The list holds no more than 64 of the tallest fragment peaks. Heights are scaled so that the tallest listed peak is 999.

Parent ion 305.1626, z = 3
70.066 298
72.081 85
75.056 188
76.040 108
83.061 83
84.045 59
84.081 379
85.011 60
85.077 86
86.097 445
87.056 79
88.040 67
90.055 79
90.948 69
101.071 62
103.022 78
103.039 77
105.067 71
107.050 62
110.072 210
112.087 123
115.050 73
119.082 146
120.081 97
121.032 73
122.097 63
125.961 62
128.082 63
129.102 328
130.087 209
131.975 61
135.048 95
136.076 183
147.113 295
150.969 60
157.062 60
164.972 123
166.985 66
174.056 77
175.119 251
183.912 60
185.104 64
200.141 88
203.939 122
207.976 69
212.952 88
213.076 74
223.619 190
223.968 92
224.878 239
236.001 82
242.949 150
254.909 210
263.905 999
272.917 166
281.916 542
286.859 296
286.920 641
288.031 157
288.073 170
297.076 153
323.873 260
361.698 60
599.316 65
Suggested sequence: SNIHDSIK
Confidence: very low, 35%
Next best: -
Observed mass: 912.466 Da
Identified fragments: 84.081 = imm K-NH3 | 86.097 = imm L/I | 87.056 = imm N | 88.040 = imm D | 110.072 = imm H | 129.102 = y1-H2O | 130.087 = y1-NH3 | 147.113 = y1 | 599.316 = y5

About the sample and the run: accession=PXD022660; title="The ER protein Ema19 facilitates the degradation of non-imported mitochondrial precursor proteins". The study's record names Chlamydomonas reinhardtii and Saccharomyces cerevisiae. Experimental condition: material: cell lysate; medium: full medium with 2% glucose; extract: GFP-Trap co-immunoprecipitation, on-bead tryptic digest. Protein cleavage by trypsin. The spectra were recorded on Q Exactive HF. Charge deconvolution was applied to those fragments whose charge was readable.